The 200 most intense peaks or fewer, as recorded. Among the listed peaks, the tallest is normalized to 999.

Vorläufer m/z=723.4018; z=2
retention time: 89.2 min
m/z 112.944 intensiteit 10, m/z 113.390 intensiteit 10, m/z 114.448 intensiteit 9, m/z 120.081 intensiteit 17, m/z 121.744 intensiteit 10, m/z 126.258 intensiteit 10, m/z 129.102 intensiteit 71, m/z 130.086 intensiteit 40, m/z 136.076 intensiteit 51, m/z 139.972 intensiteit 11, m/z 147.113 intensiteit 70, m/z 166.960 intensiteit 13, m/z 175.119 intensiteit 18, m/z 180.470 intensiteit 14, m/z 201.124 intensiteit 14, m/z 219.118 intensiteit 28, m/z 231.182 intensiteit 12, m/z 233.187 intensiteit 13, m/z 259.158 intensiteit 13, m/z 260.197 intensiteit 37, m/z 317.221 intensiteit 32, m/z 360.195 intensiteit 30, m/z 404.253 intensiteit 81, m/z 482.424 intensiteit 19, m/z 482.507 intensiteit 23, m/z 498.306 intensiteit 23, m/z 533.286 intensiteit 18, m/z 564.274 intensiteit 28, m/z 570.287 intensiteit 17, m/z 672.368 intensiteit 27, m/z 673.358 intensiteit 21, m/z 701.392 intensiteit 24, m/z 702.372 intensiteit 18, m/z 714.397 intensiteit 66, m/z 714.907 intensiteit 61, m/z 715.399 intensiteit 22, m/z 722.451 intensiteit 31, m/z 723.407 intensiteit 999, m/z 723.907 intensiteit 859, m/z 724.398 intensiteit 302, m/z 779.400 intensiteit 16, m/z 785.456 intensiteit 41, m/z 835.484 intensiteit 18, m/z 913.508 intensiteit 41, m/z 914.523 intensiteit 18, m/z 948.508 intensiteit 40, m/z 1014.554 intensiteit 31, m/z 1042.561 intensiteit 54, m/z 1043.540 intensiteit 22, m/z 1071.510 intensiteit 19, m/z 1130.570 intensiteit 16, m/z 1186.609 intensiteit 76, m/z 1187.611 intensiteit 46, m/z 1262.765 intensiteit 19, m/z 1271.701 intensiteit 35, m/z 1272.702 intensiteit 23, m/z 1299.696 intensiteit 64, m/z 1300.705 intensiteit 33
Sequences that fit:
1. [Formyl]-RLTVSSLQESGLK (confidence 0.60)
2. RLT[Formyl]VSSLQESGLK (confidence 0.10)
3. something else (confidence 0.30)
The fragments leave the site open.
Precursor neutral mass: 1444.789 Da
Annotation for the leading candidate:
129.102  y1-18
130.086  y1-17
147.113  y1
201.124  internal TV
260.197  y2
317.221  y3
404.253  y4
498.306  b4
533.286  y5
672.368  b6
714.397  precursor-18^2+
723.407  precursor^2+
723.907  precursor^2+ M+1
785.456  b7
913.508  b8
948.508  y9
1042.561  b9
1186.609  b11
1187.611  b11 M+1
1271.701  a12
1272.702  a12 M+1
1299.696  b12
1300.705  b12 M+1

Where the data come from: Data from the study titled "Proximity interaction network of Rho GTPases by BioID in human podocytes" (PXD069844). The origin of the sample is Homo sapiens. Sample conditions: material: immortalized podocytes, streptavidin pulldown; treatment: BioID bait Cdc42; genotype: wild type. Digested with trypsin. Note that the instrument was Orbitrap Fusion.